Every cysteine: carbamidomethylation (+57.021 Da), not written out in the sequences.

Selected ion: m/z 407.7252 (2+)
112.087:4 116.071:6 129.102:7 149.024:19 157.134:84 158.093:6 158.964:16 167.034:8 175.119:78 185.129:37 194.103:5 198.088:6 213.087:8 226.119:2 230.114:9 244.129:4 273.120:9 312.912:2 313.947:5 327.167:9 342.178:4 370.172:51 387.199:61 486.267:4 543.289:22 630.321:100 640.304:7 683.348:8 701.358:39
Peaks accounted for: Imm-R-NH3 at 112.087 | a2 at 157.134 | y1-NH3 at 158.093 | y1 at 175.119 | b2 at 185.129 | int PD at 213.087 | int SGV-H2O at 226.119 | int SGV at 244.129 | y2-NH3 at 273.120 | y7-H2O++ at 342.178 | y3-NH3 at 370.172 | y3 at 387.199 | y4 at 486.267 | y5 at 543.289 | y6 at 630.321 | y7-H2O at 683.348 | y7 at 701.358
What it could be:
1. LASGVPDR | 85%
2. another sequence or form | 15%
Elemental formula: C34H59N11O12
Monoisotopic mass: 813.4345 Da
Backbone bonds with an ion: 6 of 7

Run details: Origin (species): Rattus norvegicus. Proteolysis was carried out with trypsin.